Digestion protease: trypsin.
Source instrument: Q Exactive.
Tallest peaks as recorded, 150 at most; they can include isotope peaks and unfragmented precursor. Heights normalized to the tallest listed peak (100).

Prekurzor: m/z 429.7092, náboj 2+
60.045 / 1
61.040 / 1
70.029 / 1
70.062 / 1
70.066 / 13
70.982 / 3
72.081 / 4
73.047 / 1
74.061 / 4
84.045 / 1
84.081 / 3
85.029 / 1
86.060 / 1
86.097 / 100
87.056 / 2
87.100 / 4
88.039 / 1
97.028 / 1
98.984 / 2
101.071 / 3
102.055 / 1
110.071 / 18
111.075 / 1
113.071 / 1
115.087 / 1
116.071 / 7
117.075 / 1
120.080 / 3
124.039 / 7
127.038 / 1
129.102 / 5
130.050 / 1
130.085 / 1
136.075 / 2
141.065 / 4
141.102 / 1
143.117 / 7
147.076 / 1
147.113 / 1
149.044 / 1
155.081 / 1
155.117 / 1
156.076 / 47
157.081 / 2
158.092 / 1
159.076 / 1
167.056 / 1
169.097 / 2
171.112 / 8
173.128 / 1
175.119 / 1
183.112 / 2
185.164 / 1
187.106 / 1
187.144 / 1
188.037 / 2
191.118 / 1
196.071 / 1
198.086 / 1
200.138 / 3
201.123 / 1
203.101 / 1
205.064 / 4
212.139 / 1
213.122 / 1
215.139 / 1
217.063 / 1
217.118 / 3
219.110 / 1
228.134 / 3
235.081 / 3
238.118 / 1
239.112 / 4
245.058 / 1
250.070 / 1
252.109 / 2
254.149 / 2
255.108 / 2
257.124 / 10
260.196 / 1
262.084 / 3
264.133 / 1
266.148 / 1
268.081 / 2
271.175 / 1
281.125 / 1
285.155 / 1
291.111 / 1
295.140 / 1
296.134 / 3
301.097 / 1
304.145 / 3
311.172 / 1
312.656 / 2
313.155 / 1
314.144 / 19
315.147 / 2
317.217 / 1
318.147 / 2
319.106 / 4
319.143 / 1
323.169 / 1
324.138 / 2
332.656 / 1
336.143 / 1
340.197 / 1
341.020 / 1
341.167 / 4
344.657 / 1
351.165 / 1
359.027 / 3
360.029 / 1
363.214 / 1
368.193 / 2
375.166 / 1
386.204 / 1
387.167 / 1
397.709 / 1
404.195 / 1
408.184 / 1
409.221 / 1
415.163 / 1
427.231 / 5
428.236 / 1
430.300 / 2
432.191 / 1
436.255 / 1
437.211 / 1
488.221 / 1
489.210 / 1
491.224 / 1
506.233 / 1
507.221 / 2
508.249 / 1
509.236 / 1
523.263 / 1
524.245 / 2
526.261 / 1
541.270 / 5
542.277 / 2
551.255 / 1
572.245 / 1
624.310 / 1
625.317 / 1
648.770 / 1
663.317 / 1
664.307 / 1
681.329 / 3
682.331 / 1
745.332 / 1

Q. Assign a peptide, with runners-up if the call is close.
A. LGM(+15.99)NLGTH, probability 99%

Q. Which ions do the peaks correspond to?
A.
imm(T)	74.06
imm(L/I)	86.10
imm(N)	87.06
imm(L/I) 13C	87.10
imm(H)	110.07
imm(H) 13C	111.08
int. GT-H2O	141.07
a2+	143.12
y1+	156.08
y1+ 13C	157.08
int. GT	159.08
b2+	171.11
int. NL-CO	200.14
int. GM(+15.99)	205.06
int. NL	228.13
y2-H2O+	239.11
b3-CH4SO+	254.15
y2+	257.12
int. M(+15.99)N	262.08
int. NLG	285.16
y3-H2O+	296.13
y6-CH4SO++	312.66
y6-CH4SO++ 13C	313.16
y3+	314.14
y3+ 13C	315.15
b3+	318.15
int. GM(+15.99)N	319.11
y6-NH3++	336.14
y6++	344.66
b4-CH4SO+	368.19
int. M(+15.99)NL	375.17
int. NLGT	386.20
precursor-CH4SO++	397.71
a4+	404.20
y4-H2O+	409.22
b4-NH3+	415.16
y4+	427.23
y4+ 13C	428.24
b4+	432.19
y5-H2O+	523.26
y5-NH3+	524.25
y5+	541.27
y5+ 13C	542.28
y6-CH4SO+	624.31
y6-CH4SO+ 13C	625.32
y7-CH4SO+	681.33
y7-CH4SO+ 13C	682.33
y7+	745.33

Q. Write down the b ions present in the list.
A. b2, b3 and b4.

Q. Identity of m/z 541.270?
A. m/z 541.270: y5+, the last 5 residues (NLGTH), charge 1+.